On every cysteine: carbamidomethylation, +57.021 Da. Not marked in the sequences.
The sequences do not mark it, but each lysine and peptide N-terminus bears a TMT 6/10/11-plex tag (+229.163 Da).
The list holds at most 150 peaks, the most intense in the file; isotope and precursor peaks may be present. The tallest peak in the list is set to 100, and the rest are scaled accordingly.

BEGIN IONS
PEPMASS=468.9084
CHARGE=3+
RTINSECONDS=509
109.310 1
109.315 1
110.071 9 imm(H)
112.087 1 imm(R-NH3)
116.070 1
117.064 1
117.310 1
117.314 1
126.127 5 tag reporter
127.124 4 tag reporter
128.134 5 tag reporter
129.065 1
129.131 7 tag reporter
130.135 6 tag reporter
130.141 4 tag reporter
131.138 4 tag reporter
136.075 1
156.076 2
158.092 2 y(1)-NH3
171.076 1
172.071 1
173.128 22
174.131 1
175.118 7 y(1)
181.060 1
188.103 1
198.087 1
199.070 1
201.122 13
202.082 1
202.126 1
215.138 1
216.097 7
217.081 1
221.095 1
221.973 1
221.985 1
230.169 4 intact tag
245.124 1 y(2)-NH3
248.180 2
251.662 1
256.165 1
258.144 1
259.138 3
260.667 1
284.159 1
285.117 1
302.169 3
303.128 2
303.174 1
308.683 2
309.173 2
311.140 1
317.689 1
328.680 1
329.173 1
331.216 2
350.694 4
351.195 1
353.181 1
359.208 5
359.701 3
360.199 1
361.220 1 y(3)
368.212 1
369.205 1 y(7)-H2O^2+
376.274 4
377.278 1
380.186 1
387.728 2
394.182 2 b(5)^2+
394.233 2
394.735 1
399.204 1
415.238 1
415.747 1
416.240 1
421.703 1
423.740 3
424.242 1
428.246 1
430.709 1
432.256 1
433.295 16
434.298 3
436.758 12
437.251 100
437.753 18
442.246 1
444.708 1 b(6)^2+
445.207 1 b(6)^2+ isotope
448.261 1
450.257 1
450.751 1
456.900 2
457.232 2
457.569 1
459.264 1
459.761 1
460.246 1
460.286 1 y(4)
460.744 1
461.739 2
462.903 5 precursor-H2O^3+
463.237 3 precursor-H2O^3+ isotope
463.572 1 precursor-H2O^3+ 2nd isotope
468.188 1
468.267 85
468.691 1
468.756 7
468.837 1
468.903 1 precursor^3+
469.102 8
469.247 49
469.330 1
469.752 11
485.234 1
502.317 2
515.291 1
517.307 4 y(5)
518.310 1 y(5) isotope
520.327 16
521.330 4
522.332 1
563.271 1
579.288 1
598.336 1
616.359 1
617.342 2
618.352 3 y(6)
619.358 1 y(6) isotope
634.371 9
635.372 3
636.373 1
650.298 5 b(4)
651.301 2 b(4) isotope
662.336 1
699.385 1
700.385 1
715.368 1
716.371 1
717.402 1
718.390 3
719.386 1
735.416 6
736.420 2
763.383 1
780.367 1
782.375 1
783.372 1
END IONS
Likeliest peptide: M[Dioxidation]AADHTGVVSR
How sure: 40%
Measured neutral mass: 1403.703 Da

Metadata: The sample originates from Oceanidesulfovibrio marinus. Recorded for this sample: run type: fraction series; strain: CS1; material: cells. Cleavage enzyme: trypsin. These are HCD spectra acquired on Q Exactive Plus.